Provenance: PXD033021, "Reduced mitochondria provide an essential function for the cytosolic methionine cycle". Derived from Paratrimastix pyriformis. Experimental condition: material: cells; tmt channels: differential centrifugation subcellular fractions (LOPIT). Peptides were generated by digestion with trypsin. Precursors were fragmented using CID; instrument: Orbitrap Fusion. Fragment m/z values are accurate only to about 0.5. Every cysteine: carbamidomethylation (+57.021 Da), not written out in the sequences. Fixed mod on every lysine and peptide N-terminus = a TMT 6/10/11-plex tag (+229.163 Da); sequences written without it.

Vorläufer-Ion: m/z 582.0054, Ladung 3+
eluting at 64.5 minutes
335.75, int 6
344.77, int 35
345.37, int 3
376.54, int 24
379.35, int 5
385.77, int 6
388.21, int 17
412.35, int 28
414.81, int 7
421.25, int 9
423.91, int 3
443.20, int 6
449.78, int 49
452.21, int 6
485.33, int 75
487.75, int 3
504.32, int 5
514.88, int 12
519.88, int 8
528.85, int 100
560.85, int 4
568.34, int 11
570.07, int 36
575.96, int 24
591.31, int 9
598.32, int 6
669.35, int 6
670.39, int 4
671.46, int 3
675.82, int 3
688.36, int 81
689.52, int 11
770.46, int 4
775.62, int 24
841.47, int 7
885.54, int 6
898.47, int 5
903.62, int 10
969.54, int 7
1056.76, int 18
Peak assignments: {"504.32": "y2 +QK", "591.31": "y3 +S", "688.36": "y4 +P", "344.77": "y4++", "775.62": "y5 +S", "388.21": "y5++", "423.91": "y6++ +A", "903.62": "y7 +G", "452.21": "y7++", "487.75": "y8++ +A", "598.32": "b4", "669.35": "b5 +A", "770.46": "b6 +T", "841.47": "b7 +A", "421.25": "b7++", "898.47": "b8 +G", "449.78": "b8++", "969.54": "b9 +A", "485.33": "b9++", "1056.76": "b10 +S", "528.85": "b10++", "885.54": "y7-H2O", "412.35": "b7-H2O++", "519.88": "b10-H2O++", "568.34": "b11-H2O++", "675.82": "b13-H2O++", "575.96": "prec-H2O+++", "689.52": "y4 isotope"}
Candidate peptides:
  TPAVATAGASPSQK - secure, 99%
Elemental formula: C70[13C]8H132N18[15N]2O24; Explained intensity: 83%; Bond coverage: 9 of 13; Protein match: Cytosolic iron-sulfur protein assembly protein CIAO1 homolog (PAPYR_1294, A0ABQ8USK4); Location: 377-390; Measured neutral mass: 1742.994 Da